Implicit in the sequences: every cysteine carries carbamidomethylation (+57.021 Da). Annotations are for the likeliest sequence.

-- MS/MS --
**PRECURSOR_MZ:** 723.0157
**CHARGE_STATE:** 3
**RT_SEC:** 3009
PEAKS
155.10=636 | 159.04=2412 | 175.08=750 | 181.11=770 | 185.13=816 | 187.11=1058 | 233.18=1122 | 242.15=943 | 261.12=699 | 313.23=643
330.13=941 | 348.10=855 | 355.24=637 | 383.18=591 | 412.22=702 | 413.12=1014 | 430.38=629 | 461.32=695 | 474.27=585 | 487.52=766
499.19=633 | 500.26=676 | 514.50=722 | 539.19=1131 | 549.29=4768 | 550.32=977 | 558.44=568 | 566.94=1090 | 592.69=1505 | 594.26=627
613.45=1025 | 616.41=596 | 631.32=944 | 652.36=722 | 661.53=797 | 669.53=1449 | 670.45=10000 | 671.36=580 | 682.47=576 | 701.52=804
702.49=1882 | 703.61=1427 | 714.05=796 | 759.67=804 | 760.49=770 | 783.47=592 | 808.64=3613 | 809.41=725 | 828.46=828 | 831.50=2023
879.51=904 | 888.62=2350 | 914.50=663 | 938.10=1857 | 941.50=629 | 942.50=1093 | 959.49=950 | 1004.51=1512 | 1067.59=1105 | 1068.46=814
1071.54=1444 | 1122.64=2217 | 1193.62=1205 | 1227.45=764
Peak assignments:
y1 +K[Label:13C(6)15N(2)]	155.10
y2 +S	242.15
y3 +I	355.24
y6 +AFE	702.49
y7 +E	831.50
y8 +Q	959.49
y9 +Y	1122.64
y10 +A	1193.62
y11^2+ +Q	661.53
b4	430.38
y8-H2O	941.50
y8-NH3	942.50
y11-H2O^2+	652.36
b3-H2O	313.23
b4-H2O	412.22
b5-NH3	500.26
b8-H2O	828.46
b10-H2O^2+	514.50
y5-H2O or b6-H2O	613.45
b6 or y5	631.32
Ranking: {"QTTVSNSQQAYQEAFEISK[Label:13C(6)15N(2)]": 0.99}
Mods: a heavy SILAC label on K19; Calculated mass: 2166.0320 Da; Precursor mass error: -3.1 ppm; Bond coverage: 10 of 18; Organism: Homo sapiens; Measured neutral mass: 2166.025 Da

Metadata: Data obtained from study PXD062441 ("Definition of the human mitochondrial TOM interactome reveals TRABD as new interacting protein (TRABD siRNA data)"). Taxonomy: Homo sapiens. Recorded for this sample: strain: HEK293 Flp-In T-REx; material: whole cell lysate; medium: SILAC DMEM high glucose with 10% dialyzed FBS; time: 72 h after siRNA transfection; silac mix: TRABD siRNA versus non-targeting siRNA. The digestion used trypsin. Tandem mass spectra were obtained on Orbitrap Ascend by means of HCD fragmentation. Fragment m/z values are accurate only to about 0.5.